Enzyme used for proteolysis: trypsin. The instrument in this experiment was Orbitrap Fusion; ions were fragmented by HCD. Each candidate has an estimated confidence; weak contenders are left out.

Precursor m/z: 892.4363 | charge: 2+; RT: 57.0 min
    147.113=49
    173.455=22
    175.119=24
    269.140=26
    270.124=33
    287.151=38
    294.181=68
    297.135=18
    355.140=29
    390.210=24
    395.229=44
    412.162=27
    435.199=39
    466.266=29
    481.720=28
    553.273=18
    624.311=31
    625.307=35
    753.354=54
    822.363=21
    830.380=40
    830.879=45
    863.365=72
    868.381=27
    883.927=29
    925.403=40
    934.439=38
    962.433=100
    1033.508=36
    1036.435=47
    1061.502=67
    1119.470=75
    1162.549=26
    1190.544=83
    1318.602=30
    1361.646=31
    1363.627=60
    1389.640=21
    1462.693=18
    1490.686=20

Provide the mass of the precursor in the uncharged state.
From (m/z − 1.00728) × 2 we get 1782.858 Da.

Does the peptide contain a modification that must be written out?
No modifications to list.

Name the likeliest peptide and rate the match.
* RYDENGQVVEQATFK, high

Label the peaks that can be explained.
y1 147.11
y2 294.18
y3 395.23
b3 435.20
y4 466.27
b8^2+ 481.72
b7 863.37
prec-NH3^2+ 883.93
a8 934.44
b8 962.43
a9 1033.51
b9 1061.50
a10 1162.55
b10 1190.54
b11 1318.60
a12 1361.65
b12 1389.64
a13 1462.69
b13 1490.69

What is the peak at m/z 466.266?
m/z 466.266, ion y4, the last 4 residues (ATFK), charge 1+.

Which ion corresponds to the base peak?
The identity of the m/z 962.433 peak is b8: the first 8 residues (RYDENGQV), charge 1+.